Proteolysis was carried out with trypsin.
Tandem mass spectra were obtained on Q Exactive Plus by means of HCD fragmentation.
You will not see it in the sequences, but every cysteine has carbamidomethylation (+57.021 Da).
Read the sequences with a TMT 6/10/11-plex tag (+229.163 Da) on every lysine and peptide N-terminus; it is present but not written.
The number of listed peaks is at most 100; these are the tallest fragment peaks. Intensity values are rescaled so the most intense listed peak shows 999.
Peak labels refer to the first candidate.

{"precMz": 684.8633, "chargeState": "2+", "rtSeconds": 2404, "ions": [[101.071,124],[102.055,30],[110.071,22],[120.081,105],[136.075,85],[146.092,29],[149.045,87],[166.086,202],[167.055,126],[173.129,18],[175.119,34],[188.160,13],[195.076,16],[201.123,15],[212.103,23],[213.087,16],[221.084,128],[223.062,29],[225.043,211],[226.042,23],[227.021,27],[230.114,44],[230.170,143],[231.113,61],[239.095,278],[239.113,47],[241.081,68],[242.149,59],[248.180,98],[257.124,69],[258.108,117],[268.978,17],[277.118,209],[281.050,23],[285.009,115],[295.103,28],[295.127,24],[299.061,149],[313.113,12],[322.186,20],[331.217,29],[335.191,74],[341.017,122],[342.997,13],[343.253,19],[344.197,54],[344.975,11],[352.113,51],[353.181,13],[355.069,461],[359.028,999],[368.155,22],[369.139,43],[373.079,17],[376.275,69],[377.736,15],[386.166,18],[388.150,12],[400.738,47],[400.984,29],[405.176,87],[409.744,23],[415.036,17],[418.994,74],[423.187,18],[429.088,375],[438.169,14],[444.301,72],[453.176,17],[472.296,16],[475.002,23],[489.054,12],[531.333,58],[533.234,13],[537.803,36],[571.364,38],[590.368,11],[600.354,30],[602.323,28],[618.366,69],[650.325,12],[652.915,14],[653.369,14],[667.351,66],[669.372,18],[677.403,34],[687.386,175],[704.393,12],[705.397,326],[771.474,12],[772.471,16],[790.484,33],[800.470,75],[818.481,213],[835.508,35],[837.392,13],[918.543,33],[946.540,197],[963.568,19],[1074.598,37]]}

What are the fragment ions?
705.397 b5+ | 818.481 b6+ | 277.118 y2-H2O+ | 166.086 y1+ | 946.540 b7+ | 687.386 b5-H2O+ | 230.170 tag ion | 101.071 immonium Q | 120.081 immonium F | 405.176 y3-H2O+ | 800.470 b6-H2O+ | 444.301 b2+ | 618.366 b4+ | 531.333 b3+ | 1074.598 b8+ | 677.403 a5+ | 790.484 a6+ | 918.543 a7+ | 600.354 b4-H2O+ | 102.055 immonium E | 331.217 b1+ | 295.127 y2+ | 368.155 int(QQE-H2O) | 386.166 int(QQE) | 423.187 y3+ | 533.234 y4-H2O+ | 590.368 a4+

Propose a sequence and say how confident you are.
1) TISSSLQQEF (0.99)

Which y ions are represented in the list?
y1, y2 and y3.

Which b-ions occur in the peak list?
b1, b2, b3, b4, b5, b6, b7 and b8.